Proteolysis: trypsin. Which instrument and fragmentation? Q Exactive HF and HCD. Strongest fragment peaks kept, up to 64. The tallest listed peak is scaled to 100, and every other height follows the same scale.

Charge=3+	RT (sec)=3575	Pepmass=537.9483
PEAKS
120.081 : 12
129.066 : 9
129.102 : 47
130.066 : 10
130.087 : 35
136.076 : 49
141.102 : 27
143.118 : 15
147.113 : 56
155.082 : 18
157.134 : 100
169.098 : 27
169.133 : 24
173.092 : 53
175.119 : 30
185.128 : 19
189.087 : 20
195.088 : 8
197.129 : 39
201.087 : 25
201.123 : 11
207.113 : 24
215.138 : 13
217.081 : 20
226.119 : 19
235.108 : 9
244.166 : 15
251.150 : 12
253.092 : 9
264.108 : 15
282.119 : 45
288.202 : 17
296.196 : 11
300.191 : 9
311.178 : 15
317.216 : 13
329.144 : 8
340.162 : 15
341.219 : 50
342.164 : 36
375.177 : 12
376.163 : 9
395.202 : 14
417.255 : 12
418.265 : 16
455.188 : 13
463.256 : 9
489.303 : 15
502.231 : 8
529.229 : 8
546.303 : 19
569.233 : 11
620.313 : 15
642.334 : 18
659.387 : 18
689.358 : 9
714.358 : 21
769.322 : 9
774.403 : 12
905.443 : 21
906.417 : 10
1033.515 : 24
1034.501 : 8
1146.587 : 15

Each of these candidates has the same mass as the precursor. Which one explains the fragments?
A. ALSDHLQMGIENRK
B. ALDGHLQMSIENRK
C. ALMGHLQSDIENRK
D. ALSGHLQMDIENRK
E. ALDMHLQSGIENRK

Option D, ALSGHLQMDIENRK. Matches among the b and y ions: 6 for A, 6 for B, 7 for C, 11 for D and 6 for E.

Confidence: 0.99
Ions assigned: [(157.134, "a2"), (147.113, "y1"), (129.102, "y1-H2O"), (282.119, "internal SGH"), (130.087, "y1-NH3"), (1033.515, "y8"), (714.358, "y12^2+"), (905.443, "y7"), (185.128, "b2"), (546.303, "y4"), (659.387, "y5"), (642.334, "y10^2+"), (264.108, "internal SGH-H2O"), (244.166, "a3"), (1146.587, "y9"), (395.202, "internal LSGH"), (774.403, "y6"), (417.255, "y3")]